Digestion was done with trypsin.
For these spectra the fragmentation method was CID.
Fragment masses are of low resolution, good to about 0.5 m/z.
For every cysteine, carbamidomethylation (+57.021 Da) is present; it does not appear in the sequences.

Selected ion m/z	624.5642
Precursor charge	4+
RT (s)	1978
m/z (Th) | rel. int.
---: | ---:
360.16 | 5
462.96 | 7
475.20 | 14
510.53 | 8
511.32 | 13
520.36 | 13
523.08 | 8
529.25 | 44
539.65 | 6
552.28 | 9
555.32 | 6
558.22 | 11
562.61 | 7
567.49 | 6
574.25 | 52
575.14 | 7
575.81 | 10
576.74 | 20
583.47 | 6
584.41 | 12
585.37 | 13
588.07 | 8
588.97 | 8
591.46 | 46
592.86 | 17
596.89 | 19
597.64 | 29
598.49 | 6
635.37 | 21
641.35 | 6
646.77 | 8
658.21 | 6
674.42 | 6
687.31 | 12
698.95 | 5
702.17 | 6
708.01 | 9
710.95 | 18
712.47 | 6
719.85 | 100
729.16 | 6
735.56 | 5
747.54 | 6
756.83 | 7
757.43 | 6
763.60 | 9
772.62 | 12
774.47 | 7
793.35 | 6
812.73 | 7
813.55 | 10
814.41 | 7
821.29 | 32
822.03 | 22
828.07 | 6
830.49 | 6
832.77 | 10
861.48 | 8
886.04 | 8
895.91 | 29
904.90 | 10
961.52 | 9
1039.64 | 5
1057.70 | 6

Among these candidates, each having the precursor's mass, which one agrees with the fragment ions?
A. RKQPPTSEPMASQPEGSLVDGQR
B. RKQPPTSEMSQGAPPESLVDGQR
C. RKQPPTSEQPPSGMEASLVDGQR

Answer: A
Matching b and y ions: 22 for A, 16 for B and 15 for C.

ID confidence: 99%
Ions assigned:
y3	360.16
y4	475.20
b9++	511.32
y10++	529.25
y5	574.25
y5 iso1	575.14
b10++	576.74
y11-H2O++	584.41
y6	687.31
b13-H2O++	710.95
b13++	719.85
b15++	832.77
b16++	861.48
b17-H2O++	895.91
b17++	904.90
b18++	961.52